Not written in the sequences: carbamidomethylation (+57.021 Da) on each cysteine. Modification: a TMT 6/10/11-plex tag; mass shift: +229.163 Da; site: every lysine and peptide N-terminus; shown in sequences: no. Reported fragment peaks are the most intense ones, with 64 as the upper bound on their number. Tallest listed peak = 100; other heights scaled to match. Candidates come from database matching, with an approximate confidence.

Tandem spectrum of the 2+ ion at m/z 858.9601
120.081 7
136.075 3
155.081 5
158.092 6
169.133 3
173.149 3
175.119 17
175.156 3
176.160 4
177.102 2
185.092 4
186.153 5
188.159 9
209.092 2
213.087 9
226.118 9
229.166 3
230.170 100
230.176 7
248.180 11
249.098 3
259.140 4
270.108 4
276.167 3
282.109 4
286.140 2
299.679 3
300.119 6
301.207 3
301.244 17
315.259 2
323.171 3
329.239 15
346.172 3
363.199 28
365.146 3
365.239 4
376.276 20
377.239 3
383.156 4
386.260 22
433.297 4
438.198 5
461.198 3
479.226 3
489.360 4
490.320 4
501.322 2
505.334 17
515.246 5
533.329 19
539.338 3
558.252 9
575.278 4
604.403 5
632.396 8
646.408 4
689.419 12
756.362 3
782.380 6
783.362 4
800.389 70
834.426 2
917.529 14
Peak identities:
  175.119 y(1) +R
  276.167 y(2) +T
  363.199 y(3) +S
  575.278 y(5) +PD
  800.389 y(8) +PGA
  329.239 b(1) +V
  386.260 b(2) +G
  533.329 b(3) +F
  632.396 b(4) +V
  689.419 b(5) +G
  917.529 b(7) +LD
  158.092 y(1)-NH3
  259.140 y(2)-NH3
  346.172 y(3)-NH3
  461.198 y(4)-NH3
  558.252 y(5)-NH3
  782.380 y(8)-H2O
  783.362 y(8)-NH3
  301.244 a(1)
  505.334 a(3)
  604.403 a(4)
  155.081 internal PG
  185.092 internal DP-CO
  213.087 internal DP
  226.118 internal PGA
  270.108 internal DPG
  282.109 internal PDS-H2O
  286.140 internal GLD
  300.119 internal PDS
  323.171 internal PGAP
  438.198 internal PGAPD
  120.081 F immonium
  230.170 intact tag
Assignment: VGFVGLDPGAPDSTR
Match probability: 99%
Modifications: only the fixed ones
Molecular formula: C73[13C]4H122N19[15N]O24
Bond coverage: 10 of 14
Observed mass: 1715.906 Da

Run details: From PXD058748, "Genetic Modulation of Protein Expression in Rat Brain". The material is from Rattus norvegicus. Experimental condition: material: whole brain. The sample was digested using trypsin. Spectra from Orbitrap Fusion, fragmentation method HCD.